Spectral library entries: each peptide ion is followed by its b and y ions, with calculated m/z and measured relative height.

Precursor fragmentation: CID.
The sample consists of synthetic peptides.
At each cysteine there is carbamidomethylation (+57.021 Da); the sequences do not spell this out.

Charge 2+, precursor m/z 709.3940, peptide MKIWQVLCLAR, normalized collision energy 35
246.156 30 y2
260.143 140 b2
359.240 40 y3
373.227 270 b3
519.271 290 y4
523.284 20 y8++
530.278 10 b8++
559.306 140 b4
579.826 40 y9++
586.820 30 b9++
622.338 20 b10++
632.355 320 y5
643.874 150 y10++
687.365 230 b5
731.423 370 y6
786.433 140 b6
859.482 500 y7
899.517 180 b7
1045.561 999 y8
1059.548 40 b8
1158.645 679 y9
1172.632 70 b9
1243.669 110 b10
1286.740 10 y10

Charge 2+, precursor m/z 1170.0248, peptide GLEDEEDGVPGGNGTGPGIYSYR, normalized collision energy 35
425.214 20 y3
588.278 40 y4
788.294 30 b7
845.316 10 b8
855.436 40 y7
898.416 10 y18++
912.457 80 y8
944.384 390 b9
1070.526 40 y10
1241.591 20 y12
1269.523 20 b13
1298.612 20 y13
1395.665 999 y14
1427.592 20 b15
1551.755 30 y16
1751.772 30 b19
1914.835 20 b20

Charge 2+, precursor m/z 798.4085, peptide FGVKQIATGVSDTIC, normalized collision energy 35
292.133 70 y2
304.166 50 b3
393.180 30 y3
432.261 30 b4
501.293 20 b10++
508.207 30 y4
544.809 10 b11++
560.319 90 b5
595.239 300 y5
602.322 40 b12++
646.829 30 y12++
652.846 340 b13++
673.403 500 b6
694.308 40 y6
709.388 290 b14++
724.874 10 y14++
744.440 519 b7
751.329 210 y7
845.488 400 b8
852.377 380 y8
902.509 80 b9
923.414 370 y9
1001.578 999 b10
1036.498 60 y10
1088.610 150 b11
1164.557 50 y11
1203.637 150 b12
1292.651 30 y12
1304.684 180 b13
1417.769 280 b14

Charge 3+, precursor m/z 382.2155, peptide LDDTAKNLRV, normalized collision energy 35
229.118 60 b2
344.145 20 b3
350.727 20 y6++
401.251 90 y7++
458.764 360 y8++
501.314 40 y4
516.230 999 b5

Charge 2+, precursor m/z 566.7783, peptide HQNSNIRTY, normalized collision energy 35
182.081 30 y1
266.125 260 b2
283.129 50 y2
380.168 30 b3
425.718 150 b7++
434.220 40 y7++
439.230 180 y3
467.200 110 b4
476.241 300 b8++
498.249 180 y8++
552.314 90 y4
581.243 30 b5
666.357 80 y5
694.327 80 b6
753.389 250 y6
850.428 60 b7
867.432 999 y7
951.476 20 b8
995.490 440 y8

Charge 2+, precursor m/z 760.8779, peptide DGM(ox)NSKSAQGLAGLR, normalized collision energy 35
345.224 54 y3
416.262 108 y4
521.166 54 b5
586.367 162 y6
601.336 81 y12++
649.261 27 b6
674.854 54 y13++
703.364 999 y14++
714.426 108 y7
736.293 54 b7
785.463 189 y8
872.495 513 y9
935.389 27 b9
1000.590 135 y10
1087.622 81 y11
1105.494 27 b11
1201.665 27 y12